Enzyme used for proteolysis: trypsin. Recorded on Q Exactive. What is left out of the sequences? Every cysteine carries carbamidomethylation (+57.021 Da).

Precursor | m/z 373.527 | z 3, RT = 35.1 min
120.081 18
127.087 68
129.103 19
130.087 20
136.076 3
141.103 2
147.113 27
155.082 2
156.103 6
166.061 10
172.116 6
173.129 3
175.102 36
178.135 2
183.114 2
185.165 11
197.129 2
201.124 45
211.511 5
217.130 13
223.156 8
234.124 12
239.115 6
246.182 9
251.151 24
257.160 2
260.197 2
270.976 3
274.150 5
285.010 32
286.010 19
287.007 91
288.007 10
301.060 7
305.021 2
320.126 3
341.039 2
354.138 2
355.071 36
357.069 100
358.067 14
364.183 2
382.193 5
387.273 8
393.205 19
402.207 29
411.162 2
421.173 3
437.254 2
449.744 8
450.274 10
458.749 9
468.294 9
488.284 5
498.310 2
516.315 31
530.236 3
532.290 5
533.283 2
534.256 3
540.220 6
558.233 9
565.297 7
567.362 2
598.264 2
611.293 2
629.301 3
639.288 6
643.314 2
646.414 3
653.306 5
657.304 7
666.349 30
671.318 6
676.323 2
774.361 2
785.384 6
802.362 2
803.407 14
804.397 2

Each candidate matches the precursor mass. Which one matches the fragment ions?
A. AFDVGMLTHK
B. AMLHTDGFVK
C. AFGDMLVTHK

B, sequence AMLHTDGFVK. Per candidate, the matched b and y ions number 2 for A, 9 for B and 1 for C.

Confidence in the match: 0.99
Fragment ions:
| m/z | ion |
|---|---|
| 147.11 | y_1 |
| 246.18 | y_2 |
| 197.13 | y_3++ |
| 450.27 | y_4 |
| 565.30 | y_5 |
| 666.35 | y_6 |
| 803.41 | y_7 |
| 402.21 | y_7++ |
| 458.75 | y_8++ |
| 129.10 | y_1-H2O |
| 130.09 | y_1-NH3 |
| 274.15 | y_5-H2O++ |
| 393.21 | y_7-H2O++ |
| 449.74 | y_8-H2O++ |
| 320.13 | int DGF |
| 382.19 | int MLH |
| 411.16 | int HTDG |
| 421.17 | int TDGF |
| 120.08 | imm. F |